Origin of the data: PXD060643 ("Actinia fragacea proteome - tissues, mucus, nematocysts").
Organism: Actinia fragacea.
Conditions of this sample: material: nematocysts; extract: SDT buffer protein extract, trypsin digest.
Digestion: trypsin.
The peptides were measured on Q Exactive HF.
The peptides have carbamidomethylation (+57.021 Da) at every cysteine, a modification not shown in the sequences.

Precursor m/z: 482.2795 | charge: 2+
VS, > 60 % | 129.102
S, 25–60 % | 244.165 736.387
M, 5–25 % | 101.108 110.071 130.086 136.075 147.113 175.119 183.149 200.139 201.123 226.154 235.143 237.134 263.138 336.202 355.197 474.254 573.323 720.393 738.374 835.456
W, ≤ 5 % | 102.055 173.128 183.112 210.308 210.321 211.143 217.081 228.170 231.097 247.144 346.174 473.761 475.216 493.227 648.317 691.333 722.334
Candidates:
#1 KVYVTEPK (high)
PTMs: none | Error: +0.8 ppm | Intensity explained: 80% | Bond coverage: 6 of 7 | Residues the ladder does not order: T5-E6
Peak annotations:
129.102 y1-H2O
244.165 y2
736.387 y6
835.456 y7
147.113 y1
136.075 Y immonium
201.123 internal VT
474.254 y4
226.154 y2-H2O
573.323 y5
263.138 internal VY
355.197 y3-H2O
101.108 a1
130.086 y1-NH3
720.393 b6
235.143 internal VY-CO
102.055 E immonium
211.143 b2-NH3
493.227 internal YVTE
231.097 internal TE
228.170 b2
473.761 prec-NH3(2+)
173.128 internal VT-CO
183.112 internal VT-H2O